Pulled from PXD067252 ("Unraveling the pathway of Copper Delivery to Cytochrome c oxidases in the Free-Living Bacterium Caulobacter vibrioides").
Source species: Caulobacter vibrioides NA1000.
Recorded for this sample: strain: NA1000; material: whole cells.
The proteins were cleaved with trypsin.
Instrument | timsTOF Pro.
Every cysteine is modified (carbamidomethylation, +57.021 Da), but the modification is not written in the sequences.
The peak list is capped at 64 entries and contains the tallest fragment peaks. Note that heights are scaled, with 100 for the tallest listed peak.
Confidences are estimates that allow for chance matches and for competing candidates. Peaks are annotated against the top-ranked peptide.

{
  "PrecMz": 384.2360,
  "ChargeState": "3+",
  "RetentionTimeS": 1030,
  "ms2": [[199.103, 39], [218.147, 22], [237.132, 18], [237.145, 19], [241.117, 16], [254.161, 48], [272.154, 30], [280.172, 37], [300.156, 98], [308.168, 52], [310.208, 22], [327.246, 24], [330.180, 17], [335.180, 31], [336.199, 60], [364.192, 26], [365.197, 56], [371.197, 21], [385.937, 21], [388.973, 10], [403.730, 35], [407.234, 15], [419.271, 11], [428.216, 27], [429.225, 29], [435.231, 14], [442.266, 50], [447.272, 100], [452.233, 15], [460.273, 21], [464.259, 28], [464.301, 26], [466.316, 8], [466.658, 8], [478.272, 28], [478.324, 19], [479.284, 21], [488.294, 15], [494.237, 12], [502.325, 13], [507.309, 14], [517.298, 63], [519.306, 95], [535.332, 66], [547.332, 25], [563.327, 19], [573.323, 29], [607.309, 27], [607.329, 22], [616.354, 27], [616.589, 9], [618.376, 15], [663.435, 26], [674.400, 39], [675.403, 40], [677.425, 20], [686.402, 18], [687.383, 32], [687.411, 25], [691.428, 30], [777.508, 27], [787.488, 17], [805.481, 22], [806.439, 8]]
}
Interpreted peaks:
mz,ion
218.147,y2
460.273,y4
517.298,y5
687.411,y7
464.301,b4
535.332,b5
691.428,b7
442.266,y4-H2O
806.439,y8-H2O
403.730,y8-H2O++
310.208,b3-NH3
447.272,b4-NH3
674.400,b7-NH3
787.488,b8-NH3
663.435,a7
300.156,internal GIE
Possible peptides:
1. KVVHAVGIEAK (strong, 95%)
Mods: none | Formula: C52H91N15O14 | Calculated mass: 1149.6870 Da | Precursor mass error: -0.7 ppm | Intensity explained: 34% | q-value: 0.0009 | Neutral mass: 1149.686 Da